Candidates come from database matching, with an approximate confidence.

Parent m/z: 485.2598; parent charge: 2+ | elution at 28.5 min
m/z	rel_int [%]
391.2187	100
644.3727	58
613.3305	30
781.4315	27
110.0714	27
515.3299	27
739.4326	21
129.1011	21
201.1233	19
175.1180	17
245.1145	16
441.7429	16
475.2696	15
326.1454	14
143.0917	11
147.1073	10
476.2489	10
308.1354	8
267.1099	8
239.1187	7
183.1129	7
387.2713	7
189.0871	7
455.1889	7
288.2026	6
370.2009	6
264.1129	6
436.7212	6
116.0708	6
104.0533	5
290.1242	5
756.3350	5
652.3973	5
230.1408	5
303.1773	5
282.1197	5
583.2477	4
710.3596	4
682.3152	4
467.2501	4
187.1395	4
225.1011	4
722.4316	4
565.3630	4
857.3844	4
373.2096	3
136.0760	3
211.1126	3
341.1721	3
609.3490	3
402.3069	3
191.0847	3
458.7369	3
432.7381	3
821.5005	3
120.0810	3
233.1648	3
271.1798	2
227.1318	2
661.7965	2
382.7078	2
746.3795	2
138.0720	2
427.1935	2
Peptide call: TSHEINLR (low); or TSHEINIR (low)
Neutral mass: 968.505 Da
Peak assignments for the first candidate: y1 175.1180 | y2 288.2026 | y4 515.3299 | y5 644.3727 | y6 781.4315 | y6²⁺ 391.2187 | b2 189.0871 | b3 326.1454 | b4 455.1889 | b6 682.3152 | y2-NH3 271.1798 | y6-NH3²⁺ 382.7078 | b3-H2O 308.1354 | a4 427.1935 | parent-H2O²⁺ 476.2489 | int. HE 267.1099 | immonium H 110.0714

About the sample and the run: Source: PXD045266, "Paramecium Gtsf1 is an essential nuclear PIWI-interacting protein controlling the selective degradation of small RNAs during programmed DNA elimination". The sample originates from Paramecium triaurelia. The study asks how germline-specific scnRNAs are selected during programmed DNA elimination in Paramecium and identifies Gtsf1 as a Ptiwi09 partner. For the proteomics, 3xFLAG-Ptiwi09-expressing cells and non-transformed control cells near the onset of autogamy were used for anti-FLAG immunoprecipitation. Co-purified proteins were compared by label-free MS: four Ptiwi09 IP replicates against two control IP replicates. The sample: strain: 51; material: whole cells; time: about 1.5 h before onset of autogamy; extract: anti-FLAG immunoprecipitation. The enzyme used for digestion was trypsin. Instrument for these spectra: LTQ Orbitrap Elite.